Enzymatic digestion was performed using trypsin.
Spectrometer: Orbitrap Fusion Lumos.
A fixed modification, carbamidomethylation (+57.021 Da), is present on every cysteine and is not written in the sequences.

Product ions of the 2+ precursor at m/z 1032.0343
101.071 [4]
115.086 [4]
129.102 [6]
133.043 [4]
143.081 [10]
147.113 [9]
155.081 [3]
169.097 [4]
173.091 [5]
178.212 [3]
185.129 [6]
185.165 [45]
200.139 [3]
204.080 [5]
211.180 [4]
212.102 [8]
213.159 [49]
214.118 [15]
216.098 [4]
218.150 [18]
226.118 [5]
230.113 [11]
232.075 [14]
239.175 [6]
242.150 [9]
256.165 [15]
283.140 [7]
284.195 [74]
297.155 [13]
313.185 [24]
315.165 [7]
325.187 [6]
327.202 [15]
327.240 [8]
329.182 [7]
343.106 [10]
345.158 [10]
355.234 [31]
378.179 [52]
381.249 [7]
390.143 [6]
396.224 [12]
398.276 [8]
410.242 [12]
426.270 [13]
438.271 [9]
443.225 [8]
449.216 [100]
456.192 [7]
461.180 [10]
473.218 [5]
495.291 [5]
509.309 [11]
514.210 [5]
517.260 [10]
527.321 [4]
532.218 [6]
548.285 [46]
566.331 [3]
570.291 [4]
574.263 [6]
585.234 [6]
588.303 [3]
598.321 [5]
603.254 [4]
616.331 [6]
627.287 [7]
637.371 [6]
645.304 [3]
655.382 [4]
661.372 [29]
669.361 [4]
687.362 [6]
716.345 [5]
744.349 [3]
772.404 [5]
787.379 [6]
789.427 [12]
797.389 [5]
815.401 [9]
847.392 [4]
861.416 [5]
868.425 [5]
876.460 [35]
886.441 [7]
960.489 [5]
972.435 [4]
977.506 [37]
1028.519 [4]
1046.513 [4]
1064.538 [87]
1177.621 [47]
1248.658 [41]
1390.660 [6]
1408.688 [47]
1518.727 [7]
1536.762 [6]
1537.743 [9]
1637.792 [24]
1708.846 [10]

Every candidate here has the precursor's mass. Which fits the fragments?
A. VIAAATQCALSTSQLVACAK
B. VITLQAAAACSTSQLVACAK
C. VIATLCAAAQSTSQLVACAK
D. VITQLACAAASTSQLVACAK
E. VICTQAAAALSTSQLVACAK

The answer is A. The number of matched b and y ions is 23 for A, 11 for B, 12 for C, 11 for D and 15 for E.

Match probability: 0.99
Ion assignments:
101.071 imm Q
115.086 int. AA-28
129.102 y1-18
133.043 imm C(cam)
143.081 int. AA
147.113 y1
155.081 int. AT-18
173.091 int. AT
185.129 int. IA
185.165 a2
200.139 y2-18
204.080 int. CA-28
212.102 int. TQ-18
213.159 b2
214.118 int. AAA
216.098 int. SQ
218.150 y2
230.113 int. TQ
232.075 int. CA
242.150 int. QL
256.165 int. IAA
284.195 b3
315.165 int. AAAT
327.202 int. IAAA
327.240 a4
329.182 int. SQL
345.158 int. CAL
355.234 b4
378.179 y3
390.143 int. TQC
398.276 a5
426.270 b5
449.216 y4
461.180 int. ATQC
473.218 int. QCAL
509.309 b6-18
527.321 b6
548.285 y5
637.371 b7-18
655.382 b7
661.372 y6
772.404 y7-17
789.427 y7
797.389 b8-18
815.401 b8
868.425 b9-18
876.460 y8
886.441 b9
960.489 y9-17
977.506 y9
1064.538 y10
1177.621 y11
1248.658 y12
1408.688 y13
1518.727 y14-18
1637.792 y15
1708.846 y16